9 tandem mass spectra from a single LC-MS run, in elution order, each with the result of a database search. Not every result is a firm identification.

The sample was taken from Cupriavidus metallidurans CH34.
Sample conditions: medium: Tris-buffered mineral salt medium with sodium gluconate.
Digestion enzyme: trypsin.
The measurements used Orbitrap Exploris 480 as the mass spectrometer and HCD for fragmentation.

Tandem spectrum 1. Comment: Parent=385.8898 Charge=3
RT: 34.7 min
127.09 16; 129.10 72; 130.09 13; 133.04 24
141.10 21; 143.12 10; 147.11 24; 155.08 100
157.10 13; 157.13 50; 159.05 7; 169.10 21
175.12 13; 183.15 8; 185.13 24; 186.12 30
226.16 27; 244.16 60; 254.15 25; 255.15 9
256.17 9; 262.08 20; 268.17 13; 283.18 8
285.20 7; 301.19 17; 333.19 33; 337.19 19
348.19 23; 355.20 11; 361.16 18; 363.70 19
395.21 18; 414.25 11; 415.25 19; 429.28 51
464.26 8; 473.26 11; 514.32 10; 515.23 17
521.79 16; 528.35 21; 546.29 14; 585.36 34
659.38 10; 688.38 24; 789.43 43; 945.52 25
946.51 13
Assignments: 129.10 (y1-H2O+), 130.09 (y1-NH3+), 133.04 (immonium C(cam)), 147.11 (y1+), 183.15 (a2+), 226.16 (y2-H2O+), 244.16 (y2+), 254.15 (internal PGV), 256.17 (y4-NH3++), 268.17 (b3+), 348.19 (y9+++), 355.20 (internal PGVT), 361.16 (internal VTC(cam)), 395.21 (y6++), 429.28 (y3+), 464.26 (y8-H2O++), 473.26 (y8++), 515.23 (internal PGVTC(cam)), 521.79 (y9++), 528.35 (y4+), 688.38 (y5+), 789.43 (y6+), 945.52 (y8+)
Assignment: IPGVTC(cam)VK(cam)PK
Probability: 75%
Competing matches: n/a

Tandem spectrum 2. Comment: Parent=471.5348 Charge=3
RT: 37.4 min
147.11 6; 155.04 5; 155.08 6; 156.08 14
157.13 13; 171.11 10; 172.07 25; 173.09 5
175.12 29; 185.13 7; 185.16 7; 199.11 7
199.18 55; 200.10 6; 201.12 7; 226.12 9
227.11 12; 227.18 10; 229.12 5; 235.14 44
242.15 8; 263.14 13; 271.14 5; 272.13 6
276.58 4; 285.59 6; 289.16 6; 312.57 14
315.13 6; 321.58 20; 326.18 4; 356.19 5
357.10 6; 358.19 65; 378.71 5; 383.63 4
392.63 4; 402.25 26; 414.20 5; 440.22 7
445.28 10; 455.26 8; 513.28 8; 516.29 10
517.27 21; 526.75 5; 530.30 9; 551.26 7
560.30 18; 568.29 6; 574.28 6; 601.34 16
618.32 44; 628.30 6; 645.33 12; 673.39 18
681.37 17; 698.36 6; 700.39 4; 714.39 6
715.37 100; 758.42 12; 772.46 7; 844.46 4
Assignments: 173.09 (a2+), 175.12 (y1+), 272.13 (y2-NH3+), 289.16 (y2+), 402.25 (y3+), 513.28 (y4-NH3+), 526.75 (y10++), 530.30 (y4+), 601.34 (y5+)
Assignment: EAC(cam)GADAVAQINR and a calcium ion in place of two protons (+37.947 Da), position not fixed by the fragments
Probability: 40%
Competing matches: n/a

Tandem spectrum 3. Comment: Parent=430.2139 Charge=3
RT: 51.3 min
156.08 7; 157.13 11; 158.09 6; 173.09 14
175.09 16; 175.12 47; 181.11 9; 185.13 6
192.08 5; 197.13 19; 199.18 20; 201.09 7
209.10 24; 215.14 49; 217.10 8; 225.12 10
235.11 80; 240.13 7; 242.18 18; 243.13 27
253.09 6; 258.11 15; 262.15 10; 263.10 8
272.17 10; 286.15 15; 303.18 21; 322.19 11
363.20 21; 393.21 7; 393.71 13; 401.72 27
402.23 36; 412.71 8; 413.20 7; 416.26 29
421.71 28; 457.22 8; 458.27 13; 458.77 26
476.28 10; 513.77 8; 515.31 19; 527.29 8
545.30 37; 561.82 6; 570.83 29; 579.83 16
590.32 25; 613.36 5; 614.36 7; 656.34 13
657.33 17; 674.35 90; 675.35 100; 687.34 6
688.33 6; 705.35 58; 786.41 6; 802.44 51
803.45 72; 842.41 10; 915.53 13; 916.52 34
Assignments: 158.09 (y1-NH3+), 175.12 (y1+), 235.11 (a2+), 262.15 (y2+), 263.10 (b2+), 322.19 (internal LAH), 363.20 (y3+), 412.71 (y7-H2O++), 413.20 (y7-NH3++), 421.71 (y7++), 457.22 (y8++), 458.27 (y4-H2O+), 476.28 (y4+), 513.77 (y9++), 590.32 (y5+), 687.34 (y6-H2O+), 688.33 (y6-NH3+), 705.35 (y6+), 842.41 (y7+)
Assignment: DFLAHN(deam)NLTSR
Probability: 95%
Competing matches: n/a
PTMs: deamidation on N6
Precursor error: -0.7 ppm

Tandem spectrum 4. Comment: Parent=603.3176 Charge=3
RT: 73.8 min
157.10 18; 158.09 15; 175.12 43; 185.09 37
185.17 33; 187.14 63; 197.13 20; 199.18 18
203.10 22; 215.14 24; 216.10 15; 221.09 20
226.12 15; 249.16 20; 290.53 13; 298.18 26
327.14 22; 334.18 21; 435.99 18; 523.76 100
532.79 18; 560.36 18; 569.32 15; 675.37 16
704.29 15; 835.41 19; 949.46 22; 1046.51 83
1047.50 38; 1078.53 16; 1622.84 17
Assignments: 158.09 (y1-NH3+), 175.12 (y1+), 185.09 (b2-H2O+), 187.14 (internal TL-CO), 197.13 (internal TL-H2O), 203.10 (b2+), 215.14 (internal TL), 221.09 (internal YG), 298.18 (b3-H2O+), 334.18 (internal LYG), 523.76 (y8++), 560.36 (y4+), 675.37 (y5+), 835.41 (y6+), 949.46 (y7+), 1046.51 (y8+)
Assignment: TTLLYGIPNC(cam)DTVK(cam)R
Probability: 70%
Competing matches: n/a

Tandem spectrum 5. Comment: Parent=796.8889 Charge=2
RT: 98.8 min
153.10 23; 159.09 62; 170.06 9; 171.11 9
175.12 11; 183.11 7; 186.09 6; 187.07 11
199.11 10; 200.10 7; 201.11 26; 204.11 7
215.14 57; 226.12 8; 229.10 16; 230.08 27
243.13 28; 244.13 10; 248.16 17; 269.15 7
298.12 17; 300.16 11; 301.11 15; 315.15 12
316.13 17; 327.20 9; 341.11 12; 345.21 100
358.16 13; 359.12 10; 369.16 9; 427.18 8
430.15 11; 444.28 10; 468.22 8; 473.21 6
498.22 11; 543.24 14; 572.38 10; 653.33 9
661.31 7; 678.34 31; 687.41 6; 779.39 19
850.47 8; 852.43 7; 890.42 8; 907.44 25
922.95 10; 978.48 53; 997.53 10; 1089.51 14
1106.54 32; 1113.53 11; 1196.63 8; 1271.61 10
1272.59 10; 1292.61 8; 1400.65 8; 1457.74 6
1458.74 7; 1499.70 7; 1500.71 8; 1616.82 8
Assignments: 159.09 (immonium W), 175.12 (y1+), 187.07 (b2+), 300.16 (b3+), 468.22 (b4-H2O+), 661.31 (y5-NH3+), 678.34 (y5+), 779.39 (y6+), 890.42 (y7-NH3+), 907.44 (y7+), 978.48 (y8+), 1089.51 (y9-NH3+), 1106.54 (y9+), 1292.61 (y10+)
Assignment: EGLWQAQTPQMFR isolated at M+1
Probability: 99%
Competing matches: n/a
PTMs: none

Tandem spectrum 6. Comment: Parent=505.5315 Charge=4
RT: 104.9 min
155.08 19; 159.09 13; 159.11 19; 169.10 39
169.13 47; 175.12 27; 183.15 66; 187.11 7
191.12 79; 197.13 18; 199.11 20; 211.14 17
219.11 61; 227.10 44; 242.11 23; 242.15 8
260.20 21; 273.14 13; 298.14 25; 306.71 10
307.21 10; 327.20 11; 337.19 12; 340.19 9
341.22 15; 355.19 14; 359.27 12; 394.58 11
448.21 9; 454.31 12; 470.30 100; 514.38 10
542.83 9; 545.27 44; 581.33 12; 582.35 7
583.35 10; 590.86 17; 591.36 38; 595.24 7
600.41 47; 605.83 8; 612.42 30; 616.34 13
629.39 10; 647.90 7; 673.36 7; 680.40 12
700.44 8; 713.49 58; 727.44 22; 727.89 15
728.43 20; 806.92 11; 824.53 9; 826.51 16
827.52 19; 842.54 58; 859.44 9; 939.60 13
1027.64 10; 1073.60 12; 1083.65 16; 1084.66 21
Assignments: 175.12 (y1+), 183.15 (a2+), 211.14 (b2+), 273.14 (y5++), 337.19 (y6++), 448.21 (y4+), 545.27 (y5+), 605.83 (y11++), 673.36 (y6+), 727.89 (y13++), 806.92 (y15++), 1073.60 (y10+)
Assignment: PLPVSAPFHSSLLKPASDR
Probability: 99%
Competing matches: n/a
PTMs: none
Precursor error: +1.0 ppm

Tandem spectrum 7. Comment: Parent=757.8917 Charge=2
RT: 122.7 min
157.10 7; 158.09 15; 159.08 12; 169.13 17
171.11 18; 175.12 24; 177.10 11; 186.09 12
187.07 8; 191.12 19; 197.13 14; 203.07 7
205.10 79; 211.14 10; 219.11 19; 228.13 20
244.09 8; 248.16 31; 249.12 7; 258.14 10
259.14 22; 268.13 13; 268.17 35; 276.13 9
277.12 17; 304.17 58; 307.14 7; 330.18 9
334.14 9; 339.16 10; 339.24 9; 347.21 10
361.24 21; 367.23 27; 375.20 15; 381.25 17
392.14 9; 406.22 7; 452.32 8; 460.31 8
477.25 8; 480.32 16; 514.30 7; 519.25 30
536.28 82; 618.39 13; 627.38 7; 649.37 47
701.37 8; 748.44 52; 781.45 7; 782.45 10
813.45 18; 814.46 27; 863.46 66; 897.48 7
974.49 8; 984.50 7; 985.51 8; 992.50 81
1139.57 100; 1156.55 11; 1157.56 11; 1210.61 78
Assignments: 157.10 (internal GV), 158.09 (y1-NH3+), 171.11 (internal VA), 175.12 (y1+), 177.10 (a2+), 191.12 (internal AF-CO), 205.10 (b2+), 211.14 (internal LP), 219.11 (internal AF), 228.13 (internal GVA), 249.12 (internal FE-CO), 277.12 (internal FE), 304.17 (b3+), 347.21 (a4+), 375.20 (b4+), 392.14 (internal FED), 519.25 (y4-NH3+), 536.28 (y4+), 649.37 (y5+), 748.44 (y6+), 863.46 (y7+), 974.49 (y8-H2O+), 992.50 (y8+), 1139.57 (y9+), 1210.61 (y10+)
Assignment: FGVAFEDVLPTYR isolated at M+1
Probability: 99%
Competing matches: n/a
PTMs: none

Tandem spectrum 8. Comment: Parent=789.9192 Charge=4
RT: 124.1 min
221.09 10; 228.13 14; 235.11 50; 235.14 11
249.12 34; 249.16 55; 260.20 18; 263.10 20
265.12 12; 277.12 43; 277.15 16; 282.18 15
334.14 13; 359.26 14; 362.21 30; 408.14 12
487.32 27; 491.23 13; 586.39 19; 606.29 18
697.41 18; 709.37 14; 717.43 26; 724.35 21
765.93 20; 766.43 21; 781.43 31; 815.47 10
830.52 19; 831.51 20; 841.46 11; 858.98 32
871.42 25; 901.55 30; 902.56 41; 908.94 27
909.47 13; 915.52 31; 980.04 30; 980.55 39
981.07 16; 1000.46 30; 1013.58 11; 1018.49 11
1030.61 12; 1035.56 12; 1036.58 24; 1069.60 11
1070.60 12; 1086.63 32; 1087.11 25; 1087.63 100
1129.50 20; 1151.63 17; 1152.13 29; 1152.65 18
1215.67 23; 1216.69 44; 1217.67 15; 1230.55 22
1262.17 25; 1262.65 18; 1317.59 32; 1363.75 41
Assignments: 249.16 (a2+), 277.15 (b2+), 697.41 (y13++), 765.93 (y14++), 766.43 (y14++ M+1), 815.47 (y15++), 841.46 (y23+++), 858.98 (y16++), 915.52 (y17++), 980.04 (y18++), 1036.58 (y19++), 1087.11 (y20++), 1151.63 (y21++), 1152.13 (y21++ M+1)
Assignment: LYEDLGYETLELSVHGRPDEALAALKPR isolated at M+1
Probability: 90%
Competing matches: n/a
PTMs: none

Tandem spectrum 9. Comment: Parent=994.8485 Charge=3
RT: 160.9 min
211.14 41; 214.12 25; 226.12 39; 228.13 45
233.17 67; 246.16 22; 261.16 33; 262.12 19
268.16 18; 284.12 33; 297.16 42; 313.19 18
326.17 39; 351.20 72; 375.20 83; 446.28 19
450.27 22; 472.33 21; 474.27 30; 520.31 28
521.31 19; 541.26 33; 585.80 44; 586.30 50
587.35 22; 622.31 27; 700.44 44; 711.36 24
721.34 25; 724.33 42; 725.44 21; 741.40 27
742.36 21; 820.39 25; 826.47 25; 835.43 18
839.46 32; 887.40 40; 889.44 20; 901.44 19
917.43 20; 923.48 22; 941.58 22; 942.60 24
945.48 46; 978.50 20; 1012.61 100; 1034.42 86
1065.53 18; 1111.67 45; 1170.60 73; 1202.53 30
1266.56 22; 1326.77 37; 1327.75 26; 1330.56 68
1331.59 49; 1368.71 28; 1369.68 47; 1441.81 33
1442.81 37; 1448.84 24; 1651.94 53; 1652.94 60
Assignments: 246.16 (y2+), 297.16 (internal PAQ), 313.19 (internal AQL), 326.17 (internal PLD), 472.33 (y4+), 541.26 (internal PLDSQ), 587.35 (y5+), 700.44 (y6+), 724.33 (b6+), 826.47 (y15++), 887.40 (b7+), 941.58 (y8+), 1012.61 (y9+), 1034.42 (b8+), 1111.67 (y10+), 1202.53 (b10+), 1326.77 (y12+), 1330.56 (b11+), 1441.81 (y13+), 1442.81 (y13+ M+1), 1651.94 (y15+), 1652.94 (y15+ M+1)
Assignment: SEIEHQYM(ox)PAQPLDSQVAQLLDLIAR isolated at M+1
Probability: 90%
Competing matches: n/a
PTMs: oxidation on M8